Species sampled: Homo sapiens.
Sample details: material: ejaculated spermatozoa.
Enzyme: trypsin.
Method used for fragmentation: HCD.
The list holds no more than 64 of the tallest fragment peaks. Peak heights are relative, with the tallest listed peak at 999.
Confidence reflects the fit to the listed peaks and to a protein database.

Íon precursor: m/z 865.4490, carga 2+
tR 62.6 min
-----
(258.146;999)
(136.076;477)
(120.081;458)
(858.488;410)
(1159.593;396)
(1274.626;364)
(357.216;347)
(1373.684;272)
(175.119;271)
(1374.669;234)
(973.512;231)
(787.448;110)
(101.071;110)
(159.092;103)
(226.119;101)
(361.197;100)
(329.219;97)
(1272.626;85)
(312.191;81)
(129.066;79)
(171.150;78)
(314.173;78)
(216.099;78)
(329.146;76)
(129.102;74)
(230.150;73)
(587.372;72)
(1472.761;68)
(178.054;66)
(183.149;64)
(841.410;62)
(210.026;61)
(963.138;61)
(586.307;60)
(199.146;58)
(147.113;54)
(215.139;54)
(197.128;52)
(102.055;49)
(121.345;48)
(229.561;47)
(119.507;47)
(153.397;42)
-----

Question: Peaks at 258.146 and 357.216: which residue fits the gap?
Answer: The observed gap, 99.070, agrees with the residue mass of valine (V), 99.068.

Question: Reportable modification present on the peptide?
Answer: None to report.

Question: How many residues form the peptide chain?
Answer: It has 15 residues.

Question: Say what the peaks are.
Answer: 175.119 [y1+ +R] | 361.197 [y2+ +W] | 587.372 [y4+ +LI] | 787.448 [y6+ +AE] | 858.488 [y7+ +A] | 973.512 [y8+ +D] | 1159.593 [y9+ +W] | 1274.626 [y10+ +D] | 1373.684 [y11+ +V] | 1472.761 [y12+ +V] | 258.146 [b3+ +SGI] | 357.216 [b4+ +V] | 230.150 [a3+] | 329.219 [a4+] | 171.150 [internal VV-CO] | 199.146 [internal VV] | 314.173 [internal VVD] | 102.055 [imm E] | 159.092 [imm W]

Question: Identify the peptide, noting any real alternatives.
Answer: SGIVVDWDAAELIWR (0.99)

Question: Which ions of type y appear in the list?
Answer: y1, y2, y4, y6, y7, y8, y9, y10, y11 and y12.

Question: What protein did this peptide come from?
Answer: Actin-like protein 9 (ACTL9, Q8TC94), residues 116 to 130.

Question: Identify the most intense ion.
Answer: Ion: b3+. m/z: 258.146. Corresponds to the first 3 residues (SGI), charge 1+.